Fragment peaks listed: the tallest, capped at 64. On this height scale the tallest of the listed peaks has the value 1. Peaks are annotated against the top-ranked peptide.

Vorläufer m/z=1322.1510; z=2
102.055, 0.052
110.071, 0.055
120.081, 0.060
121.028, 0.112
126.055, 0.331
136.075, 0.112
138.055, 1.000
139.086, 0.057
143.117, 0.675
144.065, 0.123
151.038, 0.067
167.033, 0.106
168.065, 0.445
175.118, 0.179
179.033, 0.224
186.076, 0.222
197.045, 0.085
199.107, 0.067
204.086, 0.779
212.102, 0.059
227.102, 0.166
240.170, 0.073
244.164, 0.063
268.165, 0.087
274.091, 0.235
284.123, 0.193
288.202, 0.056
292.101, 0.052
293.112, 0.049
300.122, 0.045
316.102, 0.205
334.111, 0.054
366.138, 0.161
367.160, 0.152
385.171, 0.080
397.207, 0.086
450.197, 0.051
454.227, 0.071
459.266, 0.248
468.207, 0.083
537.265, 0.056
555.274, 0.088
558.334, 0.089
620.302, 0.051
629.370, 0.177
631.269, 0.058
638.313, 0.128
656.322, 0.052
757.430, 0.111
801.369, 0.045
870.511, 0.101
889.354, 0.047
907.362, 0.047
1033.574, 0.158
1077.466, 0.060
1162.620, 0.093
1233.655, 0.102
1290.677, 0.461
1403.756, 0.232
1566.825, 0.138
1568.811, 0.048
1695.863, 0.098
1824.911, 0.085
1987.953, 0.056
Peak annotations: 175.118 (y1 +R), 288.202 (y2 +I), 459.266 (y4 +GN), 558.334 (y5 +V), 629.370 (y6 +A), 757.430 (y7 +Q), 870.511 (y8 +L), 1033.574 (y9 +Y), 1162.620 (y10 +E), 1233.655 (y11 +A), 1290.677 (y12 +G), 1403.756 (y13 +L), 1566.825 (y14 +Y), 1695.863 (y15 +E), 1824.911 (y16 +E), 1987.953 (y17 +Y), 268.165 (b2 +(cam)-LP), 397.207 (b3 +E), 454.227 (b4 +G), 555.274 (b5 +T), 656.322 (b6 +T), 1077.466 (b9 +YEE), 537.265 (b5-H2O), 638.313 (b6-H2O), 801.369 (b7-H2O), 143.117 (a1), 240.170 (a2), 199.107 (int(PE-CO)), 227.102 (int(PE)), 284.123 (int(PEG)), 293.112 (int(YE)), 385.171 (int(PEGT)), 102.055 (Imm-E), 136.075 (Imm-Y)
What it could be: {"(cam)-LPEGTTYEEYLGAEYLQAVGNIR": 0.70, "anything else": 0.30}
Measured neutral mass: 2642.287 Da

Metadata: This sample is of Rattus norvegicus origin. The protease used was trypsin.